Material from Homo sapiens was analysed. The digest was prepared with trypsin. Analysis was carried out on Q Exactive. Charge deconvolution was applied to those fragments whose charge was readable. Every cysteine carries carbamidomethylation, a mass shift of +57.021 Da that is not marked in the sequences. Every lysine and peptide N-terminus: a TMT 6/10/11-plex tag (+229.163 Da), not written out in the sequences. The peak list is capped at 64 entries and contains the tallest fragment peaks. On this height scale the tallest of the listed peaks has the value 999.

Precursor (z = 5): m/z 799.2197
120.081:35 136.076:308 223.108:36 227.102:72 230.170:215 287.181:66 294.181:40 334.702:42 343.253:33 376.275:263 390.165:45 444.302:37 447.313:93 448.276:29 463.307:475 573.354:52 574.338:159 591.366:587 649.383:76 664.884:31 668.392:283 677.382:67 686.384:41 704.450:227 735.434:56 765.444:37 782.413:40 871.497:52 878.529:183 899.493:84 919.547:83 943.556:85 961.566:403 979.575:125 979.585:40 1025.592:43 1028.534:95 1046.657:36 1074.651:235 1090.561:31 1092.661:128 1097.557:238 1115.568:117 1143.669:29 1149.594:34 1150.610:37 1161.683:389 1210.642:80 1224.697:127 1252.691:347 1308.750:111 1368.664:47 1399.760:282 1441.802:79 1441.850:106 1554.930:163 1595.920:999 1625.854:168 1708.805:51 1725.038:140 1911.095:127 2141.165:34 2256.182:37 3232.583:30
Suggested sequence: ITHSPLTICFPEYTGANKYDEAASYIQSK
How sure: 0.99
Chemical formula: C172[13C]12H282N39[15N]3O54S
Monoisotopic mass: 3991.0646 Da
Mass error: -0.6 ppm
Share of listed intensity explained: 56%
From protein: Guanine nucleotide-binding protein G(i) subunit alpha-2 (GNAI2, P04899)
Position in protein: 279-307
Organism: Homo sapiens
Neutral mass: 3991.062 Da
Order not fixed by the main ion series: H3-S4, P11-E12, Y13-A22, A23-Y25
Annotated peaks:
120.081 35 imm(F)
136.076 308 imm(Y)
223.108 36 unknown
227.102 72 internal PE
230.170 215 intact tag
287.181 66 y3-H2O 2+
294.181 40 unknown
334.702 42 b4 2+
343.253 33 b1
376.275 263 y1
390.165 45 internal PEY
444.302 37 b2
447.313 93 unknown
448.276 29 unknown
463.307 475 y2
573.354 52 y3-H2O
574.338 159 y3-NH3
591.366 587 y3
649.383 76 unknown
664.884 31 unknown
668.392 283 b4
677.382 67 unknown
686.384 41 unknown
704.450 227 y4
735.434 56 unknown
765.444 37 b5
782.413 40 unknown
871.497 52 unknown
878.529 183 b6
899.493 84 unknown
919.547 83 unknown
943.556 85 unknown
961.566 403 b7-H2O
979.575 125 b7
979.585 40 unknown
1025.592 43 y7
1028.534 95 unknown
1046.657 36 unknown
1074.651 235 b8-H2O
1090.561 31 unknown
1092.661 128 b8
1097.557 238 unknown
1115.568 117 unknown
1143.669 29 unknown
1149.594 34 unknown
1150.610 37 unknown
1161.683 389 unknown
1210.642 80 unknown
1224.697 127 a9
1252.691 347 b9
1308.750 111 unknown
1368.664 47 unknown
1399.760 282 b10
1441.802 79 unknown
1441.850 106 unknown
1554.930 163 unknown
1595.920 999 unknown
1625.854 168 b12
1708.805 51 unknown
1725.038 140 unknown
1911.095 127 unknown
2141.165 34 unknown
2256.182 37 unknown
3232.583 30 unknown